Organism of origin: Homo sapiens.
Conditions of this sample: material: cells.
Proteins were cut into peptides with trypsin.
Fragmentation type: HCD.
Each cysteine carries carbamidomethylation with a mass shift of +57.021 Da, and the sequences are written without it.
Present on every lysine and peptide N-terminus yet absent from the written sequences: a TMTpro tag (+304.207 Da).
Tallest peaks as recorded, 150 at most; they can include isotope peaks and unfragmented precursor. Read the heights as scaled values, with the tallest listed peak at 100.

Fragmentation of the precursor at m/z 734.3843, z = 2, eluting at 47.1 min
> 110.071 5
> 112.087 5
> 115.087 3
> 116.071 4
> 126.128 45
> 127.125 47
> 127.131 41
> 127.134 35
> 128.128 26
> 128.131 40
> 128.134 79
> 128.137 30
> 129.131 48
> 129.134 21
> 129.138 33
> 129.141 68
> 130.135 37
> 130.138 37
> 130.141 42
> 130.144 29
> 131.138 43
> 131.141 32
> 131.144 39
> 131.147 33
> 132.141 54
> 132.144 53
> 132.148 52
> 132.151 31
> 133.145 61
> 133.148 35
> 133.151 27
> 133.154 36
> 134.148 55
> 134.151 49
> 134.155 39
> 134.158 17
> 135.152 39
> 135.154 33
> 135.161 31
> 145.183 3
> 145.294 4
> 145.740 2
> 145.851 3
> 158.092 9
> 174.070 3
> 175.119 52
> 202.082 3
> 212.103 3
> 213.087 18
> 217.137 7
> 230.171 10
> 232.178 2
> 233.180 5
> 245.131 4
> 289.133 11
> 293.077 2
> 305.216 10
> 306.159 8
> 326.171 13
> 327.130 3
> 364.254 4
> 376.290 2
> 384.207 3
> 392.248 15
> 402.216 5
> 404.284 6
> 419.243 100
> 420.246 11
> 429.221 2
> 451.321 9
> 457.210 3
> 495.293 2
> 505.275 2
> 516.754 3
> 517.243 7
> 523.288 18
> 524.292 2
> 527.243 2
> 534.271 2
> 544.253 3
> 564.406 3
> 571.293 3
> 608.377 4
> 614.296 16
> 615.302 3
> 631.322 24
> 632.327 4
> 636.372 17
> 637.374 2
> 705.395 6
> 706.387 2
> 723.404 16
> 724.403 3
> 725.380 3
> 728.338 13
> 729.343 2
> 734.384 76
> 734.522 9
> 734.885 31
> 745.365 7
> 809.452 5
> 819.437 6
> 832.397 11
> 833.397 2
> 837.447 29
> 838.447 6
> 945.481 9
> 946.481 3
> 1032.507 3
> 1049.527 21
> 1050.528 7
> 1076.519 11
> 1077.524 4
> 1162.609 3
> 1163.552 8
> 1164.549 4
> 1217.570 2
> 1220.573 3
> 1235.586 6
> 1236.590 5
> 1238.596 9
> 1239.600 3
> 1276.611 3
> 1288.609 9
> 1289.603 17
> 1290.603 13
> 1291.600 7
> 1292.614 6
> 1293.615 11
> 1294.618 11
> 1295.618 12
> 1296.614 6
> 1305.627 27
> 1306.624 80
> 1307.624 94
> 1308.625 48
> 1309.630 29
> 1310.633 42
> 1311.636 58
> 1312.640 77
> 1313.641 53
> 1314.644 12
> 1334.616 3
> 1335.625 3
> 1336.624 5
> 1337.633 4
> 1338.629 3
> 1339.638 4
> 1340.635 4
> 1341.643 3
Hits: {"SMLSNPDLMR": "99%"}
PTMs: only the fixed ones
Chemical formula: C55[13C]7H107N15[15N]2O19S2
Intensity explained: 72%
Cleavage: one end was not made by the enzyme
Interpreted peaks: imm(R-17) 112.087, reporter ion 126.128, reporter ion 127.125, reporter ion 127.131, reporter ion 127.134, reporter ion 128.128, reporter ion 128.131, reporter ion 128.134, reporter ion 128.137, reporter ion 129.131, reporter ion 129.134, reporter ion 129.138, reporter ion 129.141, reporter ion 130.135, reporter ion 130.138, reporter ion 130.141, reporter ion 130.144, reporter ion 131.138, reporter ion 131.141, reporter ion 131.144, reporter ion 131.147, reporter ion 132.141, reporter ion 132.144, reporter ion 132.148, reporter ion 132.151, reporter ion 133.145, reporter ion 133.148, reporter ion 133.151, reporter ion 133.154, reporter ion 134.148, reporter ion 134.151, reporter ion 134.155, reporter ion 134.158, reporter ion 135.152, reporter ion 135.154, reporter ion 135.161, y1-17 158.092, y1 175.119, y2-17 289.133, tag ion 305.216, y2 306.159, int. PDL 326.171, int. NPD 327.130, a1 364.254, b1 392.248, y3-17 402.216, y3 419.243, y3 iso1 420.246, int. PDLM 457.210, a2 495.293, b2-18 505.275, y4-17 517.243, b2 523.288, b2 iso1 524.292, y4 534.271, a3 608.377, y5-17 614.296, y5-17 iso1 615.302, y5 631.322, y5 iso1 632.327, b3 636.372, b3 iso1 637.374, b4-18 705.395, b4 723.404, b4 iso1 724.403, p-18^2 725.380, y6-17 728.338, y6-17 iso1 729.343, p^2 734.384, p^2 iso1 734.885, y6 745.365, a5 809.452, b5-18 819.437, y7 832.397, y7 iso1 833.397, b5 837.447, b5 iso1 838.447, y8 945.481, y8 iso1 946.481, b7-17 1032.507, b7 1049.527, b7 iso1 1050.528, y9 1076.519, y9 iso1 1077.524, b8 1162.609